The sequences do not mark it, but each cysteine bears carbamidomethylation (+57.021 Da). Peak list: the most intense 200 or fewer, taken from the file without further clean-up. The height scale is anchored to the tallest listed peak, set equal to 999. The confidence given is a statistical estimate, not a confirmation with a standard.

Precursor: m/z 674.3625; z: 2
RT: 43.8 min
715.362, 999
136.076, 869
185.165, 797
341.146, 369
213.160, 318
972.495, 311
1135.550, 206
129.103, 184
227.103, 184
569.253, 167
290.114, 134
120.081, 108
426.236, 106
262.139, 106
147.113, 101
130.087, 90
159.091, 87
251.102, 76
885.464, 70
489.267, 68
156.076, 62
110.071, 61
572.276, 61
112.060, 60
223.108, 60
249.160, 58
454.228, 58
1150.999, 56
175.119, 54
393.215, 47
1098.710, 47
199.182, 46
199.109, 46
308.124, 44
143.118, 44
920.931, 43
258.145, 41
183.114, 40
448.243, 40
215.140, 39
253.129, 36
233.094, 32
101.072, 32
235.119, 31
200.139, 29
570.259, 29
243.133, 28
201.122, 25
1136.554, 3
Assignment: VLYSGLPENIDK
Estimated confidence: near certain, 99%
Modifications: none
Chemical formula: C61H98N14O20
Error: +1.7 ppm
Explained intensity: 81%
Bond coverage: 7 of 11
Order taken from the database: V1-L2, G5-L6, P7-E8, N9-I10
Fragment assignments: 715.362 [y6] | 136.076 [immonium Y] | 185.165 [a2] | 341.146 [internal PEN] | 213.160 [b2] | 972.495 [y9] | 1135.550 [y10] | 129.103 [y1-18] | 227.103 [internal PE] | 569.253 [internal PENID] | 290.114 [internal YSG-18] | 262.139 [y2] | 147.113 [y1] | 130.087 [y1-17] | 251.102 [internal YS] | 885.464 [y8] | 489.267 [y4] | 223.108 [internal YS-28] | 454.228 [internal LPEN] | 199.109 [internal PE-28] | 308.124 [internal YSG] | 258.145 [internal SGL] | 233.094 [internal YS-18] | 570.259 [internal PENID iso1] | 1136.554 [y10 iso1]

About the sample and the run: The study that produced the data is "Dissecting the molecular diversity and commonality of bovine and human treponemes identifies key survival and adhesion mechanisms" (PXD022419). Digest: trypsin. The mass spectrometer used for acquisition was Q Exactive.